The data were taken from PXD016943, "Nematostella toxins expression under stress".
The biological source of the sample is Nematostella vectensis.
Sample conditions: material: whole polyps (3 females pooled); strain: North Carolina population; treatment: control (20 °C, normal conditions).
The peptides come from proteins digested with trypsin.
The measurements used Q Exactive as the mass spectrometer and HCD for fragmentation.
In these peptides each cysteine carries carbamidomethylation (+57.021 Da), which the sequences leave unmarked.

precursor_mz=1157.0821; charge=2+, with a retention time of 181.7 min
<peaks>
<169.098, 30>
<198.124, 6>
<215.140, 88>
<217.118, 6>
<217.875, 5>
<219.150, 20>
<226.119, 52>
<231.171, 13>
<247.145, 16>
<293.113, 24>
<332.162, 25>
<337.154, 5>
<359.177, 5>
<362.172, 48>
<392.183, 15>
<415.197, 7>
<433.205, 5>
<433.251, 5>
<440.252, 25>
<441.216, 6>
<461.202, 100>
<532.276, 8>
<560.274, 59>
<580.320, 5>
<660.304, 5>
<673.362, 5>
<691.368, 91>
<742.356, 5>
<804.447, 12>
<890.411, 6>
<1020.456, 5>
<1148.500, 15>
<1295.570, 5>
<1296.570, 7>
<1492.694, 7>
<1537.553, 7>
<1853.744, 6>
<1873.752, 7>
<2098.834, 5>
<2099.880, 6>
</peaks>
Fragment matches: 461.20 (int. PAYE) | 691.37 (y6) | 560.27 (int. PAYEV) | 332.16 (int. PAY) | 1148.50 (b10) | 392.18 (int. YEV) | 231.17 (y2) | 804.45 (y7) | 1296.57 (b11 13C) | 890.41 (b8) | 441.22 (b4-NH3) | 359.18 (b3) | 1295.57 (b11) | 660.30 (b6) | 673.36 (y6-H2O)
Top candidate: QMVVSDVMEEFLTIPAYEVL
Certainty: 90%
Formula: C105H165N21O33S2; Theoretical neutral mass: 2312.1320 Da; Precursor error: +7.6 ppm; Matched intensity: 48%; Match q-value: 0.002; From protein: Malate synthase (NEMVEDRAFT_v1g160432, A7RM90); Observed mass: 2312.150 Da; Order taken from the database: Q1-V3, V4-D6, V7-M8, L12-T13, P15-E18, V19-L20